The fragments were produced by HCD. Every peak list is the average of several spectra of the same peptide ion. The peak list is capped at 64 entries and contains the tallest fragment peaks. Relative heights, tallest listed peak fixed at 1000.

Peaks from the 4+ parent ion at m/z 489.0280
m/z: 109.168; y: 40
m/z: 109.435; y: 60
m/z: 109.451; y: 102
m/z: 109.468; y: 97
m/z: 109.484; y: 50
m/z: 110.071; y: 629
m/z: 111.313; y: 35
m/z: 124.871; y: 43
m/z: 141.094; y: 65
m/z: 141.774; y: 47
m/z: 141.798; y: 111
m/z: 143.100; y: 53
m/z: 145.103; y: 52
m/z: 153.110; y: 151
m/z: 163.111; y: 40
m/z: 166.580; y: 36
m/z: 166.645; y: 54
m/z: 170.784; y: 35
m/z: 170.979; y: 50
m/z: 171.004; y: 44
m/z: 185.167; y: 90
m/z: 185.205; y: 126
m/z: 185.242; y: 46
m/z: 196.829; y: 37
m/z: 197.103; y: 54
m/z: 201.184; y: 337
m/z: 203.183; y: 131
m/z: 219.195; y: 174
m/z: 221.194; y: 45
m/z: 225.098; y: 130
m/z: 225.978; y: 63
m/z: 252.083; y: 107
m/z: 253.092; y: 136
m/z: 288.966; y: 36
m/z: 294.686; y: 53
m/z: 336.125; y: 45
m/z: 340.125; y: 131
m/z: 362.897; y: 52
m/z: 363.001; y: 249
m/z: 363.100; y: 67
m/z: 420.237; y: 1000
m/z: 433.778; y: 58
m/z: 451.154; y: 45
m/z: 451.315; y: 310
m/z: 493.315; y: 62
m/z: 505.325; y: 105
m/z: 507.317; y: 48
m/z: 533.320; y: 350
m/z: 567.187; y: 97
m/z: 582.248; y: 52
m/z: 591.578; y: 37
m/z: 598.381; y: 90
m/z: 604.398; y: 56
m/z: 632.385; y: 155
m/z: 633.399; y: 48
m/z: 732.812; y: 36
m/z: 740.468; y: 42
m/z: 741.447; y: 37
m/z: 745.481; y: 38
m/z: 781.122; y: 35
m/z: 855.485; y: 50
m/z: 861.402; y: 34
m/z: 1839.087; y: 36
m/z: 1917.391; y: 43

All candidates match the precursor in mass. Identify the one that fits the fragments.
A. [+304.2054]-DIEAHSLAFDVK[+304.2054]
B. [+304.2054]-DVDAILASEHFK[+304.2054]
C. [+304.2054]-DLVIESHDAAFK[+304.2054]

Answer: C
The number of matched b and y ions is 3 for A, 3 for B and 8 for C.

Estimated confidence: near certain
Assigned peaks:
  110.071 imm. H
  197.103 internal SH-CO
  225.098 internal SH
  253.092 internal HD
  340.125 internal SHD
  420.237 b1
  451.315 y1
  505.325 a2
  533.320 b2
  598.381 y2
  604.398 a3
  632.385 b3
  633.399 b3 13C
  740.468 y4
  745.481 b4
  855.485 y5